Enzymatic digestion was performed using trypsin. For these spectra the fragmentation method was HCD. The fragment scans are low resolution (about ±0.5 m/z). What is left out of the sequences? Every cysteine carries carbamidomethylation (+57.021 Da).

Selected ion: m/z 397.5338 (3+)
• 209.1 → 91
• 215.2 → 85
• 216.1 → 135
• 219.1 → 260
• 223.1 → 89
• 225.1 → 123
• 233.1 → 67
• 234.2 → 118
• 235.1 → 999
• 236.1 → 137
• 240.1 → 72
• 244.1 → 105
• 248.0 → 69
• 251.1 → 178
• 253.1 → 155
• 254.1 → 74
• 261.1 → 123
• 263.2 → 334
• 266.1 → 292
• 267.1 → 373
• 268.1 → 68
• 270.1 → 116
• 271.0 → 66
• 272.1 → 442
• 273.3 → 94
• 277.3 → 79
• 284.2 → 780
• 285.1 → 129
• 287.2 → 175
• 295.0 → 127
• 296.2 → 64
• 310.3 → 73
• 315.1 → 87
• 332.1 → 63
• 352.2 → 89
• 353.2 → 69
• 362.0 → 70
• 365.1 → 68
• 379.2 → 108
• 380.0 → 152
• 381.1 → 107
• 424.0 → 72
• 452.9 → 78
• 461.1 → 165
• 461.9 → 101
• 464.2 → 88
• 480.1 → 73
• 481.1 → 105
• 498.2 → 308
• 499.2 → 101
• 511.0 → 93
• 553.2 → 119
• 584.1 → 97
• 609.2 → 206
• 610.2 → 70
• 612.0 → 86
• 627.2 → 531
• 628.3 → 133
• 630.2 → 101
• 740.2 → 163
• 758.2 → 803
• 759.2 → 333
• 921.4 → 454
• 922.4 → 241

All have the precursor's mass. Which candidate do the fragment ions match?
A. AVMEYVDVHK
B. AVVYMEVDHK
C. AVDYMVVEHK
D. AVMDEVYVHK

It's B: AVVYMEVDHK. Matching the b and y ions to the spectrum gives 4 for A, 9 for B, 3 for C and 3 for D.

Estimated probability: 99%
Ion assignments: 284.2 = y2 | 498.2 = y4 | 627.2 = y5 | 758.2 = y6 | 921.4 = y7 | 461.1 = y7++ | 511.0 = y8++ | 270.1 = b3 | 266.1 = y2-H2O | 267.1 = y2-NH3 | 480.1 = y4-H2O | 609.2 = y5-H2O | 499.2 = y4 13C | 610.2 = y5-H2O 13C | 628.3 = y5 13C | 759.2 = y6 13C | 922.4 = y7 13C